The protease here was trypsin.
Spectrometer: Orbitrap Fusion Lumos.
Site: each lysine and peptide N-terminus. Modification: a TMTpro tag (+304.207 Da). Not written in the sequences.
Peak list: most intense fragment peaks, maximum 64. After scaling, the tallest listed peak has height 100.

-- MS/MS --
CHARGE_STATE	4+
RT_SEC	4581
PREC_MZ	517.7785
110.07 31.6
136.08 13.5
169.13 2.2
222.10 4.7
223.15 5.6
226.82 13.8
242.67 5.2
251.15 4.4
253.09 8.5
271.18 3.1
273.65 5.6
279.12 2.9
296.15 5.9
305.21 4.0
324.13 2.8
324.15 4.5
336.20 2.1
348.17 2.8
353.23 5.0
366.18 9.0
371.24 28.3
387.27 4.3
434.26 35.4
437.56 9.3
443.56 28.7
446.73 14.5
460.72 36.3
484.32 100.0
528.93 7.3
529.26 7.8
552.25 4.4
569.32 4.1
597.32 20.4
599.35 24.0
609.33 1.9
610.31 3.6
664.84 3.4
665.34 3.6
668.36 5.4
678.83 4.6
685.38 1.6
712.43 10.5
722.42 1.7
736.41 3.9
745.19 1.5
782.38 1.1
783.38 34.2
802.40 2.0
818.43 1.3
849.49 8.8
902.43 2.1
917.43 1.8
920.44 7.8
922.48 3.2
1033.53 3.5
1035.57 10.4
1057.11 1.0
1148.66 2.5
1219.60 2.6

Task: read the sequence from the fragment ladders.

The precursor's neutral mass is 2067.085 Da, given m/z 517.7785 and charge 4+.

From the C-terminus, the y series, with water plus one proton (19.018) as its origin:
y? 387.27: +368.25 = an open gap
y? 484.32: +97.05 = P
y? 599.35: +115.03 = D
y? 712.43: +113.08 = L/I
y? 849.49: +137.06 = H
y? 1035.57: +186.08 = W
y? 1148.66: +113.09 = L/I
What remains between the final y ion and the whole peptide (MH+)? 919.43 = an open gap

b ladder, starting at 1.007 for a proton, read from the N-terminus:
b1 434.26: +433.25 = E with the terminal +304.21
b2 597.32: +163.06 = Y
b3 668.36: +71.04 = A
b4 783.38: +115.02 = D
b5 920.44: +137.06 = H
b6 1033.53: +113.09 = L/I
b7 1219.60: +186.07 = W

That gives EYADHLWHLDP<368.25>; these steps do not settle the rest. Mass does not tell L from I, so L stands for either.

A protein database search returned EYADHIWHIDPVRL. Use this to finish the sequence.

- VRL: calculated 368.254, observed 368.25
Calculated mass 2067.086 Da; observed 2067.085 Da.

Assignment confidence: almost certain
Peaks accounted for:
y4: 484.32
b5^2+: 460.72
b1: 434.26
b4: 783.38
imm H: 110.07
y5: 599.35
b2: 597.32
imm Y: 136.08
y6: 712.43
y8: 1035.57
DHI internal: 366.18
y7: 849.49
DH internal: 253.09
b10^3+ isotope: 529.26
b5: 920.44
b10^3+: 528.93
WH-28 internal: 296.15
HI-28 internal: 223.15
b3: 668.36
y4^2+: 242.67
PVR internal: 353.23
b8^2+: 678.83
WH internal: 324.15
DHIW internal: 552.25
HI internal: 251.15
y3: 387.27
a2: 569.32
cleaved tag: 305.21
b7^2+: 610.31
b6: 1033.53
y2-17: 271.18
ADH internal: 324.13
b7: 1219.60
y9: 1148.66
b5-18: 902.43